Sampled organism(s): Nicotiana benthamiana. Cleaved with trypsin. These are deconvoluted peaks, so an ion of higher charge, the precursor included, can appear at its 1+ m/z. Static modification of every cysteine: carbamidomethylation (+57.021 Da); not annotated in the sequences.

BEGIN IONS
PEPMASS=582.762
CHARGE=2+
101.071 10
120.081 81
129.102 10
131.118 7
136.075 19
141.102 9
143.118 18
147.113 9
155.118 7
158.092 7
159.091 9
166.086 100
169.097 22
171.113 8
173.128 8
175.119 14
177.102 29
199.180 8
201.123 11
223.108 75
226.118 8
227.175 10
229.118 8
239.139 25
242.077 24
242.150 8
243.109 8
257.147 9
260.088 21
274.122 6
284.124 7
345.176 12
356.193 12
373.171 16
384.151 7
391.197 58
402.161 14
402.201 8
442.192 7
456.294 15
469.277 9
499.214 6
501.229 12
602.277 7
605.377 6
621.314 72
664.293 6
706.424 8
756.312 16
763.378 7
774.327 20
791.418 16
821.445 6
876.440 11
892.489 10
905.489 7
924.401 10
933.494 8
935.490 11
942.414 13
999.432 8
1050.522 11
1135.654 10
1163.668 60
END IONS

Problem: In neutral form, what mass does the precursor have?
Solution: Computed: 1163.509 Da. Method: (m/z − 1.00728) × 2.

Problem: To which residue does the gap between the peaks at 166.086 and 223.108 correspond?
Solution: It works out to 57.022, which fits glycine (G) (residue mass 57.021).

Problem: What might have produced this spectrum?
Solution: DSGLQTGDPAGF
How sure: very high
Other candidates: none found

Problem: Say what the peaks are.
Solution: y(1) (166.086); immonium F (120.081); y(2) (223.108); y(4) (391.197); b(3)-H2O (242.077); int. PA (169.097); b(3) (260.088); b(8) (774.327); int. GL-CO (143.118); b(4) (373.171); b(8)-H2O (756.312); int. QTGD (402.161); b(10) (942.414); a(4) (345.176); b(5) (501.229); b(10)-H2O (924.401); immonium Q (101.071); int. PA-CO (141.102); int. LQ (242.150); int. PAG (226.118); b(11) (999.432); int. GL (171.113); b(6) (602.277); int. DPA (284.124); y(7) (664.293)

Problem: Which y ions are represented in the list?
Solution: y1, y2, y4 and y7.

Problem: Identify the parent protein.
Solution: Photosystem I reaction center subunit psaK, chloroplastic (LOC104235699, A0A1U7XDS8, Nicotiana sylvestris), residues 90 to 101 (other genes whose proteins hold it: 4).

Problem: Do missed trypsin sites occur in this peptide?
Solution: Zero.